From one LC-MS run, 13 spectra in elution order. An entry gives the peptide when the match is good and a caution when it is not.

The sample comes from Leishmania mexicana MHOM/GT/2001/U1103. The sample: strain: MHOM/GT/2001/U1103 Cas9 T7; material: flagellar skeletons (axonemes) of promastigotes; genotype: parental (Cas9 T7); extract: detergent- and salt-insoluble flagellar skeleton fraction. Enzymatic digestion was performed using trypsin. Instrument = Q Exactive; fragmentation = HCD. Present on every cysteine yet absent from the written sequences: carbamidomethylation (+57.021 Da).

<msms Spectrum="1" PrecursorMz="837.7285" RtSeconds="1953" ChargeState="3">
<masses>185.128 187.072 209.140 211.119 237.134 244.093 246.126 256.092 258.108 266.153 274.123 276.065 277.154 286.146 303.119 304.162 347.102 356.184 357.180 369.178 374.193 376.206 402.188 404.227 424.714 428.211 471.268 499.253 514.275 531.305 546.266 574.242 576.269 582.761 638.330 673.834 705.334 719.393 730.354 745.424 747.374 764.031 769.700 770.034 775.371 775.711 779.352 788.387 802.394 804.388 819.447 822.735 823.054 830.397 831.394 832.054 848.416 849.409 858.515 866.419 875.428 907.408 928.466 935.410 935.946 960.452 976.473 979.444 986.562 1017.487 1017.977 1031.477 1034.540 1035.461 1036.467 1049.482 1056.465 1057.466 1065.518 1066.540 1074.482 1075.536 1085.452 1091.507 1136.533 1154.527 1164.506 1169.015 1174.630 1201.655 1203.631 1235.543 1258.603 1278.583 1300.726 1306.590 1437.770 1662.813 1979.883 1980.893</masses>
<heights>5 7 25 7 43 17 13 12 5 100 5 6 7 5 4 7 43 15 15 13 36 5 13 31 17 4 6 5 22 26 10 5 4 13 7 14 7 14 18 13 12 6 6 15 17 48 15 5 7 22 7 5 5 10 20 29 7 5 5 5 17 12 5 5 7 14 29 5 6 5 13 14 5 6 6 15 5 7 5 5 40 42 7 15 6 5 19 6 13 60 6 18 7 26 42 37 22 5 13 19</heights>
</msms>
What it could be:
  ADCLYRQQEAAINETTDARER with an M+1 precursor, secure, 99%
Mods: only the fixed ones; Chemical formula: C101H164N34O39S; Intensity explained: 53%; Species: Leishmania mexicana
Assignments: int(AI) 185.128, b2 187.072, int(NE) 244.093, int(CL-CO) 246.126, int(QE) 258.108, y4++ 266.153, int(CL) 274.123, int(DC) 276.065, int(LY) 277.154, y2-H2O 286.146, y2 304.162, b3 347.102, int(INE) 357.180, y6++ 374.193, y7++ 424.714, int(AINE) 428.211, y4-NH3 514.275, y4 531.305, y9++ 546.266, b9-NH3++ 574.242, b9++ 582.761, y11++ 638.330, y12++ 673.834, y6-NH3 730.354, y6 747.374, y19+++ 775.371, y19+++ iso1 775.711, b6 779.352, y14++ 802.394, precursor-H2O+++ 831.394, y7 848.416, y15++ 866.419, b7 907.408, y16-NH3++ 935.946, y8-NH3 960.452, y17-NH3++ 1017.487, b8 1035.461, b8 iso1 1036.467, y9-NH3 1074.482, y9 1091.507, b9 1164.506, b10 1235.543, y11-NH3 1258.603, a11 1278.583, b11 1306.590, b17 1979.883, b17 iso1 1980.893

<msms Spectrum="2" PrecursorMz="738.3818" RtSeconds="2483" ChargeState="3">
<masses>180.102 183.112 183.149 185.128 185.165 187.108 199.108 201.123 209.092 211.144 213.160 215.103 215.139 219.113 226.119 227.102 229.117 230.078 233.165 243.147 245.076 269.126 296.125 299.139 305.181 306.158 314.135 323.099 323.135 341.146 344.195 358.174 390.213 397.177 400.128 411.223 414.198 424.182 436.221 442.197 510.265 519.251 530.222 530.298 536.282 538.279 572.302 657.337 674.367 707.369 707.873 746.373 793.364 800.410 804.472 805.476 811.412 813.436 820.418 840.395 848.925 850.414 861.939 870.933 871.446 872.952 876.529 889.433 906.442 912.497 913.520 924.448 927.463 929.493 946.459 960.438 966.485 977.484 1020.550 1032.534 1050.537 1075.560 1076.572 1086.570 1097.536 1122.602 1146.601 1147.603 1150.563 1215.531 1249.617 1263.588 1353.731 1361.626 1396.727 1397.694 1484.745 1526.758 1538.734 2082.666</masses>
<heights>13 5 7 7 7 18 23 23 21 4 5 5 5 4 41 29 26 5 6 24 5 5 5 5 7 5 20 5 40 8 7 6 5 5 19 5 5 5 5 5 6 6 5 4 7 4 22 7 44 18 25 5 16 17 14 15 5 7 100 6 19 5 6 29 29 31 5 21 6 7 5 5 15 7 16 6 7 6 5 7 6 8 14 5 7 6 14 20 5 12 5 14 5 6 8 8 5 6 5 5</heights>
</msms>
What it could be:
  IDNKTPESYAYVRPIGTMR with an M+2 precursor, probable, 90%
Mods: none; Chemical formula: C97H155N27O30S; Intensity explained: 35%; Species: Leishmania mexicana
Assignments: a2 201.123, b2 229.117, int(PES-H2O) 296.125, y2 306.158, int(PES) 314.135, int(DNK) 358.174, y9-NH3++ 538.279, b5 572.302, y6-NH3 657.337, y6 674.367, y12++ 707.369, y12++ iso1 707.873, y14-H2O++ 811.412, y7-NH3 813.436, y14++ 820.418, y15-H2O++ 861.939, y15++ 870.933, y8-NH3 912.497, y9-NH3 1075.560, y9-NH3 iso1 1076.572, y10-NH3 1146.601, y10-NH3 iso1 1147.603

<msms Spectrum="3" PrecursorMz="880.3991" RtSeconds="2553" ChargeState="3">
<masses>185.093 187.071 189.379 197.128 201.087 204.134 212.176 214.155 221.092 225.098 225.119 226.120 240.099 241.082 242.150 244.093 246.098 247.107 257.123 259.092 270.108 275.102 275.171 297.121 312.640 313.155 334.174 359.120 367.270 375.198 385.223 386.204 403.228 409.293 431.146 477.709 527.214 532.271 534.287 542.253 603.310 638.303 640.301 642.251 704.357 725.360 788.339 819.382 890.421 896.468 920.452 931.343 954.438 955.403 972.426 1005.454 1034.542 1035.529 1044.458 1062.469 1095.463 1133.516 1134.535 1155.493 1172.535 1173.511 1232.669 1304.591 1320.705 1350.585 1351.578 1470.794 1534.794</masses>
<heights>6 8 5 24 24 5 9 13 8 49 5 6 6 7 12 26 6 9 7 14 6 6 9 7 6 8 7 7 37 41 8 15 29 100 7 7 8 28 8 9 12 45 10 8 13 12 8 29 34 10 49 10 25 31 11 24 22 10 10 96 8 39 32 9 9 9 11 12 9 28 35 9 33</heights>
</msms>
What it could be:
  QIADTEENAAEYGLAGDADTAEQGAK with an M+1 precursor, probable, 90%
Mods: none; Chemical formula: C108H168N30O47; Intensity explained: 34%; Species: Leishmania mexicana
Assignments: a2 214.155, b2 242.150, int(AGD) 244.093, int(NAA) 257.123, y3 275.171, int(YGL) 334.174, int(GDAD) 359.120, y4-NH3 386.204, y4 403.228, y5 532.271, y6 603.310, y7 704.357, y8 819.382, y9 890.421, b9-NH3 955.403, b9 972.426, y10 1005.454, y11-H2O 1044.458, y11 1062.469, y12 1133.516

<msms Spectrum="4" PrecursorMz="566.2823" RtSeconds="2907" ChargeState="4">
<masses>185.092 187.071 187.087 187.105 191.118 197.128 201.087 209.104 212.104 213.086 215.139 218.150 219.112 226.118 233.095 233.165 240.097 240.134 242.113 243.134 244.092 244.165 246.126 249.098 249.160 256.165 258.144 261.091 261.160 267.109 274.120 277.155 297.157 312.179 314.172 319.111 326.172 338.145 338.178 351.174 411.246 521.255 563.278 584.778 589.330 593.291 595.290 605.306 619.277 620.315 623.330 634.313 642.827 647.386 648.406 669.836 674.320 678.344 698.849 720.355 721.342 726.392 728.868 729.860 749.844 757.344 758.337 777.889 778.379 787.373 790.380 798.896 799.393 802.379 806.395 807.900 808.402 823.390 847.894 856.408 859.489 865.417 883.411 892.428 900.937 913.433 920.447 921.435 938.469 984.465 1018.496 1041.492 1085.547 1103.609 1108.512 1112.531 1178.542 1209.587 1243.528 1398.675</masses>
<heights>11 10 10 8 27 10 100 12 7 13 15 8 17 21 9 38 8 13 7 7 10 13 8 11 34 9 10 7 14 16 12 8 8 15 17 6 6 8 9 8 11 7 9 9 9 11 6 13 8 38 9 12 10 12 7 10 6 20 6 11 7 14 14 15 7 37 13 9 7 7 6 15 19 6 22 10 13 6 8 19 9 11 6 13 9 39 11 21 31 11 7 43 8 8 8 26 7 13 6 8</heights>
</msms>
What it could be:
  AELFADGTTAVSGFRDEYRR with an M+1 precursor, secure, 99%
Mods: none; Chemical formula: C98H149N29O33; Intensity explained: 26%; Species: Leishmania mexicana
Assignments: b2 201.087, int(AVS-H2O) 240.134, int(ADG) 244.092, int(AVS) 258.144, b3 314.172, y9-NH3++ 584.778, y9++ 593.291, y4 623.330, y10-NH3++ 634.313, y10++ 642.827, y11-NH3++ 669.836, y11++ 678.344, y12++ 728.868, y14-H2O++ 798.896, y14-NH3++ 799.393, y14++ 807.900, y14++ iso1 808.402, y15-H2O++ 856.408, y15++ 865.417, y16-NH3++ 892.428, y16++ 900.937

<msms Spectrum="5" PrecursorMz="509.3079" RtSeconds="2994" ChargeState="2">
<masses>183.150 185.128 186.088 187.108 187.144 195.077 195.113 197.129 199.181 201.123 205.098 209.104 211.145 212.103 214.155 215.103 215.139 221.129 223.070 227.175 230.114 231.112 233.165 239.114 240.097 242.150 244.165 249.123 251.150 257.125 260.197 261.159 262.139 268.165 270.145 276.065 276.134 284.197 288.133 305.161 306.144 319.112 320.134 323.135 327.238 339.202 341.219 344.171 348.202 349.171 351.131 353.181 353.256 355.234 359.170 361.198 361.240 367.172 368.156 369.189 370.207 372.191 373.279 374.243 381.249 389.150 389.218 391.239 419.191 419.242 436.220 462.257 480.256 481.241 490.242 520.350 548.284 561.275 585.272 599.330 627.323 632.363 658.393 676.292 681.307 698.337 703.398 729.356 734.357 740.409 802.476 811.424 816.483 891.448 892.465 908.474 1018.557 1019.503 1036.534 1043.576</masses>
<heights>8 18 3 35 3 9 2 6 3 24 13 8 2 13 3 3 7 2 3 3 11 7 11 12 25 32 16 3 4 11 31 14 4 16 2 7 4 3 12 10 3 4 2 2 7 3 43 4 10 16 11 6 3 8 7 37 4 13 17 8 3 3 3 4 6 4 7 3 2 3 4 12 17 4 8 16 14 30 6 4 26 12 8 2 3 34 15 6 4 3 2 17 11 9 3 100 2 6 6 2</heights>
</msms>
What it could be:
  TVIAGLLSDK with an M+1 precursor, favoured, 80%
Assignments: b2 201.123, y2 262.139, y3 349.171, y4 462.257, y6 632.363, y7 703.398, y8 816.483

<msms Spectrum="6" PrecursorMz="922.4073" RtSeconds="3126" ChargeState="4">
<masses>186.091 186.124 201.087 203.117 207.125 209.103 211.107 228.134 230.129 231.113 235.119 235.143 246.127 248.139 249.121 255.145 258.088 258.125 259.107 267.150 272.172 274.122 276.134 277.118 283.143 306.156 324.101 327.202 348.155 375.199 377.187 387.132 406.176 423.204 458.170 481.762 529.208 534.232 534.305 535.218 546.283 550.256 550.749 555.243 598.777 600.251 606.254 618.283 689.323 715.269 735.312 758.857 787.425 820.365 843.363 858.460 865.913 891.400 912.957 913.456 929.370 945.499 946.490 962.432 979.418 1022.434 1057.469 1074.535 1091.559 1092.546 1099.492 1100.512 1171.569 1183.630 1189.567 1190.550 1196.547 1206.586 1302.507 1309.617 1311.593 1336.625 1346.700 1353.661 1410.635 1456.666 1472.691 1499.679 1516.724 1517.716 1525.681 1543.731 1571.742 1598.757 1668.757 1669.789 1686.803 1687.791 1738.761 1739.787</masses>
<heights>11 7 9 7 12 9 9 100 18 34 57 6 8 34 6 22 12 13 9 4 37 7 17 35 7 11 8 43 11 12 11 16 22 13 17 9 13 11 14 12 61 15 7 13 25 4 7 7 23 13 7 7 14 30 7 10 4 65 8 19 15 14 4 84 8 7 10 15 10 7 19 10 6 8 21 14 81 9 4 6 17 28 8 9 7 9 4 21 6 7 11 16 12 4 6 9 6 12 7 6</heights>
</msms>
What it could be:
  QFFEAESGTYCLKPCEAAADVDPHAAMANEAER with an M+1 precursor, probable, 90%
Mods: only the fixed ones; Chemical formula: C156H233N43O55S3; Intensity explained: 39%; Species: Leishmania mexicana
Assignments: a2 248.139, b2-H2O 258.125, b2-NH3 259.107, int(AAM) 274.122, b2 276.134, int(PHA) 306.156, int(FEA) 348.155, y3 375.199, int(PCE) 387.132, b3-NH3 406.176, b3 423.204, int(PCEA) 458.170, int(PCEAA) 529.208, b4-H2O 534.232, b4-NH3 535.218, y10++ 550.256, y11++ 598.777, b5-NH3 606.254, y5 618.283, y6 689.323, b6-NH3 735.312, y7 820.365, y8 891.400, y9 962.432, b9-H2O 979.418, y10 1099.492, y11 1196.547, b11-H2O 1302.507, y12 1311.593, y13 1410.635, y14 1525.681, y17 1738.761

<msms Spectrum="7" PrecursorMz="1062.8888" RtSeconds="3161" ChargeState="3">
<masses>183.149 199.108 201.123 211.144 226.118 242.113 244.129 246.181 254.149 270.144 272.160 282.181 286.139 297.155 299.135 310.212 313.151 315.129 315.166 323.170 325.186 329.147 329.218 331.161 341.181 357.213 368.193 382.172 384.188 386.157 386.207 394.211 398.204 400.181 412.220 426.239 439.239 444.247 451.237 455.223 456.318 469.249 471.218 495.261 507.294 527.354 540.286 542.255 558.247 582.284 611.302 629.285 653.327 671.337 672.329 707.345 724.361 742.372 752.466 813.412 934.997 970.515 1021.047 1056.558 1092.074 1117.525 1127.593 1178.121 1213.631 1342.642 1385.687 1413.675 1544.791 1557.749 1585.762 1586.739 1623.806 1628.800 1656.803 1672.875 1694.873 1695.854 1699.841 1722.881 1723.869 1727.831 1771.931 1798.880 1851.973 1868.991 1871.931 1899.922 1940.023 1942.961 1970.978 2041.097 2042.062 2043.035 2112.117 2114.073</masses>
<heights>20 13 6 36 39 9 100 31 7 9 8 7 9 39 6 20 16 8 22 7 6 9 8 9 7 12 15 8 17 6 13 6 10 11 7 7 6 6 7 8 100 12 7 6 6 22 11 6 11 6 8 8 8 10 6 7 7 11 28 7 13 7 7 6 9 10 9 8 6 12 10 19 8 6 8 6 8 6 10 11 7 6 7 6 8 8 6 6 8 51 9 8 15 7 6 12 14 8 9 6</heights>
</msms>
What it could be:
  TAALSSSAAATAAATAPVGASFRDEASPQAPLVK with an M+1 precursor, secure, 99%
Mods: none; Chemical formula: C137H225N39O48; Intensity explained: 63%; Species: Leishmania mexicana
Assignments: int(PL-CO) 183.149, int(LS) 201.123, int(PL) 211.144, b3-H2O 226.118, b3 244.129, y2 246.181, int(PVG) 254.149, int(TAP) 270.144, int(ALS) 272.160, int(APL) 282.181, int(PQA) 297.155, int(PLV) 310.212, int(SPQ) 313.151, int(AAAT) 315.166, int(APVG) 325.186, a4 329.218, int(ATAP) 341.181, b4 357.213, int(ASPQ) 384.188, int(PQAP) 394.211, int(PVGAS) 412.220, b5-H2O 426.239, b5 444.247, y4 456.318, int(PQAPL) 507.294, y5 527.354, b8-H2O 671.337, b9-H2O 742.372, y7 752.466, b10-H2O 813.412, y18++ 934.997, y19++ 970.515, y20++ 1021.047, y21++ 1056.558, y22++ 1092.074, y23++ 1127.593, y24++ 1178.121, y25++ 1213.631, y14 1544.791, y16 1672.875, y17 1771.931, y18-NH3 1851.973, y18 1868.991, y19 1940.023, y21 2112.117

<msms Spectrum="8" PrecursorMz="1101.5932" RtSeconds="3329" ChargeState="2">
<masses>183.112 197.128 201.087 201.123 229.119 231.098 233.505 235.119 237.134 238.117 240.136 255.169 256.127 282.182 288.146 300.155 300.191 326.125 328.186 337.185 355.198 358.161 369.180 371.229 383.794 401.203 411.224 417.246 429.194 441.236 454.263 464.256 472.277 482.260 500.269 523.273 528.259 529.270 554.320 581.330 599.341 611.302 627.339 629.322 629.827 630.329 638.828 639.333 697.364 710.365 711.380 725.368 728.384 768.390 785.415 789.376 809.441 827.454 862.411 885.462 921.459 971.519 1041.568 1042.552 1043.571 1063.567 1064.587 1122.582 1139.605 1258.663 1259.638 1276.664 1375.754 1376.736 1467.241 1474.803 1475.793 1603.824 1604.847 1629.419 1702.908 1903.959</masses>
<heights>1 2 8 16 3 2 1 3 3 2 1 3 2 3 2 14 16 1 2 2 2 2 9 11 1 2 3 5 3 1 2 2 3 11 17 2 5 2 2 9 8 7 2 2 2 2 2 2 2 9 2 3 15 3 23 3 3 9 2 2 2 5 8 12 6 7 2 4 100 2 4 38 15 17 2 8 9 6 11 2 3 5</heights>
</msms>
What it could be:
  VTVAEERTIDEALSAVNARR with an M+2 precursor, favoured, 70%
Assignments: b2-H2O 183.112, b2 201.123, b3-H2O 282.182, int(VAE) 300.155, b3 300.191, int(IDE) 358.161, b4 371.229, int(TVAE) 401.203, int(VAEE) 429.194, a5 472.277, b5-H2O 482.260, b5 500.269, b6-H2O 611.302, b7-NH3 768.390, b7 785.415

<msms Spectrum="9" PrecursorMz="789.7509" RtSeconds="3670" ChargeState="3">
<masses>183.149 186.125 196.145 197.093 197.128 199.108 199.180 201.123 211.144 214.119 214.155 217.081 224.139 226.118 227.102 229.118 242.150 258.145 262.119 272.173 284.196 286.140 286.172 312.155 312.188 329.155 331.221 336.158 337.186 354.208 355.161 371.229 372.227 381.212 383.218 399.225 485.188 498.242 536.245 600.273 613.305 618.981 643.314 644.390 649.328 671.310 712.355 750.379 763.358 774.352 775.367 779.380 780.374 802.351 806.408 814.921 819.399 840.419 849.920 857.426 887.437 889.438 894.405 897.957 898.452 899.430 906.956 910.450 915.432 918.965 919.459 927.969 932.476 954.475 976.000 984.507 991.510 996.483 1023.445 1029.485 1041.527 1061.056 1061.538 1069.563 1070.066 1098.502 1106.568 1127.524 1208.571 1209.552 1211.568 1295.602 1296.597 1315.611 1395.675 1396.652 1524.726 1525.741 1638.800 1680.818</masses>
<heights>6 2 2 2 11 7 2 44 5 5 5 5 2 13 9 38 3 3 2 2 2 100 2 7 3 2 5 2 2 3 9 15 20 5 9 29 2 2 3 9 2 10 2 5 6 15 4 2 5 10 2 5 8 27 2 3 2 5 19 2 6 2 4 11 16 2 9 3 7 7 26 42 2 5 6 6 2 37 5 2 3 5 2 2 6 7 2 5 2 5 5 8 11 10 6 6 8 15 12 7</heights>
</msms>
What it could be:
  DLGLIPEEELRAEQEAIERR with an M+1 precursor, probable, 90%
Mods: none; Chemical formula: C100H168N30O36; Intensity explained: 48%; Species: Leishmania mexicana
Assignments: int(IP-CO) 183.149, int(PE-CO) 199.108, a2 201.123, int(IP) 211.144, int(PE) 227.102, b2 229.118, a3 258.145, int(LGL) 284.196, b3 286.140, y2 331.221, a4 371.229, b4-H2O 381.212, b4 399.225, int(PEEE) 485.188, y5 644.390, y13-NH3++ 806.408, y13++ 814.921, y15-H2O++ 918.965, y15-NH3++ 919.459, y15++ 927.969, y16-NH3++ 976.000, y16++ 984.507, b9 996.483, y18-NH3++ 1061.056, y18++ 1069.563, y18++ iso1 1070.066

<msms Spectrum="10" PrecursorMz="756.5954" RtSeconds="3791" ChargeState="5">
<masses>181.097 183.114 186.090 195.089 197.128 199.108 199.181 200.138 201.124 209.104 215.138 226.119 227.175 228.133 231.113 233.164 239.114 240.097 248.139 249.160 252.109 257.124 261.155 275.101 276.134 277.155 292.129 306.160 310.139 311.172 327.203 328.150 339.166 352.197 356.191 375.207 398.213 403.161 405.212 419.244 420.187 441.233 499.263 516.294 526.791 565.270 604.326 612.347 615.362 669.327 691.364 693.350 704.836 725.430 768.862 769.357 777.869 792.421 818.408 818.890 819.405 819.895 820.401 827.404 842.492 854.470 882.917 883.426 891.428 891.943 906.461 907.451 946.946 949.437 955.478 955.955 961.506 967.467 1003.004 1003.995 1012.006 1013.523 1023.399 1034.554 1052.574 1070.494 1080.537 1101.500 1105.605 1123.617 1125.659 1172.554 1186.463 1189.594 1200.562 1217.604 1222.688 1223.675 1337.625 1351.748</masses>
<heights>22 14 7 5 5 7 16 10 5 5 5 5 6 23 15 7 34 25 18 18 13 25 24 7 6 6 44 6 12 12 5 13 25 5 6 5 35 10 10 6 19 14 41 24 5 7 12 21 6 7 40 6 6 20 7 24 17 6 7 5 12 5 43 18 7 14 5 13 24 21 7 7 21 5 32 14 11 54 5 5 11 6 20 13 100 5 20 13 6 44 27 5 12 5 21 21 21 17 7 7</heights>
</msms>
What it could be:
  QFVTADRDANVHAEVQQLLYQQVAPTELLTHNK with an M+2 precursor, probable, 95%
Mods: none; Chemical formula: C166H262N48O53; Intensity explained: 65%; Species: Leishmania mexicana
Assignments: int(PT-H2O) 181.097, int(VT-H2O) 183.114, int(LT-H2O) 197.128, int(PT) 199.108, int(LL-CO) 199.181, int(VQ-CO) 200.138, int(VT) 201.124, int(HA) 209.104, int(LT) 215.138, int(LL) 227.175, int(VQ) 228.133, int(TH) 239.114, a2 248.139, int(LY-CO) 249.160, int(HN) 252.109, int(QQ) 257.124, y2 261.155, b2 276.134, int(LY) 277.155, int(YQ) 292.129, int(PTE-H2O) 310.139, int(PTE) 328.150, int(LTH) 352.197, int(VQQ) 356.191, b3 375.207, y3 398.213, int(LYQ) 405.212, int(YQQ) 420.187, int(PTEL) 441.233, y4 499.263, y9++ 526.791, y5 612.347, b13-NH3++ 704.836, y6 725.430, b14-H2O++ 768.862, b14-NH3++ 769.357, b14++ 777.869, b7 818.408, b15-NH3++ 818.890, b7 iso1 819.405, b7 iso2 820.401, b15++ 827.404, y7 854.470, b16-NH3++ 882.917, b16-NH3++ iso1 883.426, b16++ 891.428, b17-NH3++ 946.946, b18-H2O++ 1003.004, b18++ 1012.006, y9-H2O 1034.554, y9 1052.574, b10-NH3 1101.500, y10-H2O 1105.605, y10 1123.617, a11 1189.594, b11-NH3 1200.562, b11 1217.604, y11 1222.688, b12-NH3 1337.625

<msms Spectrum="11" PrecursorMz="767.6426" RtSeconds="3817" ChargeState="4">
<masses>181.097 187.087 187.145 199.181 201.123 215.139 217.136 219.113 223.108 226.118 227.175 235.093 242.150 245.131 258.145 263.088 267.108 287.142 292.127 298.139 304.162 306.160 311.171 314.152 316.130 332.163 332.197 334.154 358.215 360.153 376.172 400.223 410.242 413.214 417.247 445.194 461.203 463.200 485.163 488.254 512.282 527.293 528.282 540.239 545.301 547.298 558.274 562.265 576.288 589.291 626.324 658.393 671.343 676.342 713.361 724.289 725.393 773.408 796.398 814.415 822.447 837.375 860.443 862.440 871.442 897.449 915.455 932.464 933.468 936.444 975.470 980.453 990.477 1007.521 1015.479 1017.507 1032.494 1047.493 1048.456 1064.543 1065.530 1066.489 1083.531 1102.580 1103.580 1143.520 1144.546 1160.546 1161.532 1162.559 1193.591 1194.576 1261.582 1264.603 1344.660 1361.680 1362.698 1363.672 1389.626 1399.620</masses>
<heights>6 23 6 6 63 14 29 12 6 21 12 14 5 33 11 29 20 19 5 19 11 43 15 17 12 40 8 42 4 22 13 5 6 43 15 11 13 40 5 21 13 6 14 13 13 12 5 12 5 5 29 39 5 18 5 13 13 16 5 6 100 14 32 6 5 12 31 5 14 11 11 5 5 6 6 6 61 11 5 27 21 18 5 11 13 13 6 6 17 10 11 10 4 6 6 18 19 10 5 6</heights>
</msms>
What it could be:
  SLMMLLTPFDKPQTTPAEGGQPVNVHEK with an M+2 precursor, probable, 95%
Mods: none; Chemical formula: C135H217N35O42S2; Intensity explained: 40%; Species: Leishmania mexicana
Assignments: b2 201.123, y2-H2O 258.145, int(PAE) 298.139, int(PVN) 311.171, b3-H2O 314.152, b3 332.163, int(MLL) 358.215, int(PFD) 360.153, int(LMM) 376.172, int(PVNV) 410.242, y3 413.214, b4-H2O 445.194, int(TPFD) 461.203, b4 463.200, y4 512.282, int(PAEGGQ) 540.239, int(PVNVH) 547.298, b5-H2O 558.274, b5 576.288, y5 626.324, int(PVNVHE) 676.342, int(PFDKPQ) 713.361, y6 725.393, y7 822.447, y8-NH3 933.468, y9 1007.521, y10 1064.543, b22-NH3++ 1162.559, y11 1193.591, y13-NH3 1344.660, y13 1361.680

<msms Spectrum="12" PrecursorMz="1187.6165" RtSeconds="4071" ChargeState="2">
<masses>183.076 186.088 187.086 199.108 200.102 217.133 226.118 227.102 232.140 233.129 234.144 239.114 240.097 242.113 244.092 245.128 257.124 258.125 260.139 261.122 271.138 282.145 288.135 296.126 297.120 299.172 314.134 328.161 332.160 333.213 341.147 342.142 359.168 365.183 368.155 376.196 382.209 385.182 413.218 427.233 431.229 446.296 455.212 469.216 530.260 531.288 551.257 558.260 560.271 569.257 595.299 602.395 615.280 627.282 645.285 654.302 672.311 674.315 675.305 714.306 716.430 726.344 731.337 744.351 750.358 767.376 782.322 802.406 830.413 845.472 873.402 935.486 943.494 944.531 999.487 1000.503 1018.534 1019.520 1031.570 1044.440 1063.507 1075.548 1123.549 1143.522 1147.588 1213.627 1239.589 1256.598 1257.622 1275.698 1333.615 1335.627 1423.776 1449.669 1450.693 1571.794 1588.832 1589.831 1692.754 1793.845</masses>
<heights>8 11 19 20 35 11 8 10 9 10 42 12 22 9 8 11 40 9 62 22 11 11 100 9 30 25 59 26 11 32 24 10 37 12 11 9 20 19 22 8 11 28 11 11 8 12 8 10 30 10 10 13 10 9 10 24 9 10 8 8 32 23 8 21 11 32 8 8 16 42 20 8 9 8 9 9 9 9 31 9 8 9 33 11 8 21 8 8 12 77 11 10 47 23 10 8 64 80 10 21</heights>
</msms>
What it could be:
  TWAQQGLPTDPFSVENGVIVSK with an M+1 precursor, secure, 99%
Mods: none; Chemical formula: C107H165N27O34; Intensity explained: 51%; Species: Leishmania mexicana
Assignments: y2 234.144, a2 260.139, int(NGV) 271.138, b2 288.135, int(PTD-H2O) 296.126, int(QGL) 299.172, int(PTD) 314.134, int(AQQ) 328.161, int(PFS) 332.160, y3 333.213, b3 359.168, int(AQQG) 385.182, int(QQGL) 427.233, int(PFSV) 431.229, y4 446.296, b4-H2O 469.216, int(PFSVE) 560.271, y6 602.395, b5 615.280, int(PTDPFS) 645.285, b6-H2O 654.302, b6 672.311, int(PFSVEN) 674.315, y7 716.430, b7-H2O 767.376, y8 845.472, y18-NH3++ 935.486, y9 944.531, y10 1031.570, y12 1275.698, y15-NH3 1571.794, y15 1588.832, y15 iso1 1589.831

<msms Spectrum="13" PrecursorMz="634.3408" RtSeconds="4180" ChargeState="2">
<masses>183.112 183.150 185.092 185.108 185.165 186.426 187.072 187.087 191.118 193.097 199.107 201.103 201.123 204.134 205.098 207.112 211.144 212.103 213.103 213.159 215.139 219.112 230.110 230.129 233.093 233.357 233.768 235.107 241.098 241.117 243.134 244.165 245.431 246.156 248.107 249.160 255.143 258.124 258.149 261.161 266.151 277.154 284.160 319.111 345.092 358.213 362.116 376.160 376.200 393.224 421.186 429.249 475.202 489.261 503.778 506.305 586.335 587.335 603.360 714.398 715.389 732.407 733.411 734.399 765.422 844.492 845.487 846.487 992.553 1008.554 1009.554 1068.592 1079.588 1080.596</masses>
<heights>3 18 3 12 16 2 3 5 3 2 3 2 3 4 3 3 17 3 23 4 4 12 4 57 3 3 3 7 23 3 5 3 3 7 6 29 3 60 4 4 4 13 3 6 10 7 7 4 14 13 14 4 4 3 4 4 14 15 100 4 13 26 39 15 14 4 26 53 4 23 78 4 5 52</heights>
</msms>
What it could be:
  WAYLEPIFAR with an M+2 precursor, secure, 99%
Mods: none; Chemical formula: C63H88N14O14; Intensity explained: 63%; Species: Leishmania mexicana
Assignments: a2 230.129, y2 246.156, b2 258.124, int(PIF) 358.213, y3-NH3 376.200, y3 393.224, b3 421.186, int(PIFA) 429.249, y4 506.305, y5-NH3 586.335, y5-NH3 iso1 587.335, y5 603.360, y6-H2O 714.398, y6 732.407, y6 iso1 733.411, y7 845.487, y7 iso1 846.487, y8 1008.554, y8 iso1 1009.554, y9 1079.588, y9 iso1 1080.596